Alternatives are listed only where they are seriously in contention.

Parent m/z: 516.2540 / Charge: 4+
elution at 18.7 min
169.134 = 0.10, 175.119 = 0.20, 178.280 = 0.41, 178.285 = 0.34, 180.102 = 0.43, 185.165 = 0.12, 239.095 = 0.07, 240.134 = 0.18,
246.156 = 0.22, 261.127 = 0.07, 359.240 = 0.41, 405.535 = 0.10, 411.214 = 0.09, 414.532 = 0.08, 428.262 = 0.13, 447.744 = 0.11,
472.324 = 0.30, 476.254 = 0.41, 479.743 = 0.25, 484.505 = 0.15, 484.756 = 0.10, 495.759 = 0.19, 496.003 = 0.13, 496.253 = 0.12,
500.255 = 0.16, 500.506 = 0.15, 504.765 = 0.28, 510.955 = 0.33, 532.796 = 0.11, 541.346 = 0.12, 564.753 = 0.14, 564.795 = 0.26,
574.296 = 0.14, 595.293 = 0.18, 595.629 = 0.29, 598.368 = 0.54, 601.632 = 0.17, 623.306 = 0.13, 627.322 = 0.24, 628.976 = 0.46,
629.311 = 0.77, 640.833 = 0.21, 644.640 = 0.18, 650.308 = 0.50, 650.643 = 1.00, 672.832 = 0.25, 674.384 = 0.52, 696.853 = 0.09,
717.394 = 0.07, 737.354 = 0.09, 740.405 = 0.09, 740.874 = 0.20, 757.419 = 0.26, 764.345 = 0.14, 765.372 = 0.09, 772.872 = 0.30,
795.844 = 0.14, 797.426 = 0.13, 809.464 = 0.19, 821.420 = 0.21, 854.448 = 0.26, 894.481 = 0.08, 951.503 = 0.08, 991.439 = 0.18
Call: LM[Oxidation]EKAESEGLHM[Oxidation]SDILAR (0.99)
Modified residues: oxidation on M2 and oxidation on M12; Monoisotopic mass: 2060.9871 Da; Explained intensity: 48%; Backbone bonds with an ion: 15 of 17; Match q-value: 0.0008; Order not shown by the fragments: E3-K4, S13-D14
Marked peaks:
- y17^3+ iso1, 650.643
- y11^2+, 629.311
- y6, 674.384
- y17^3+, 650.308
- y3, 359.240
- y14^2+, 772.872
- y4, 472.324
- y10^2+, 564.795
- y7-CH4SO, 757.419
- y8^2+, 479.743
- y12^2+, 672.832
- y2, 246.156
- y12-CH4SO^2+, 640.833
- y7, 821.420
- y14-CH4SO^2+, 740.874
- y1, 175.119
- b9, 991.439
- b4-H2O, 500.255
- b14^2+, 795.844
- y8-CH4SO^2+, 447.744
- y10-CH4SO^2+, 532.796
- y7^2+, 411.214
- y13^2+, 737.354
- b11^3+, 414.532
- y8-CH4SO, 894.481
- b2, 261.127

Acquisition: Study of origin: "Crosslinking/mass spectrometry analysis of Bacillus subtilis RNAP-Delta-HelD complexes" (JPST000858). Experimental condition: organism: Bacillus subtilis; material: purified RNA polymerase complex; genotype: RNAP from helD and rpoE (delta) deletion strain; treatment: none (RNAP alone); extract: SEC-enriched crosslinked peptides; fraction: SEC fraction 7. The sample was digested using trypsin. Instrument used: Orbitrap Fusion Lumos.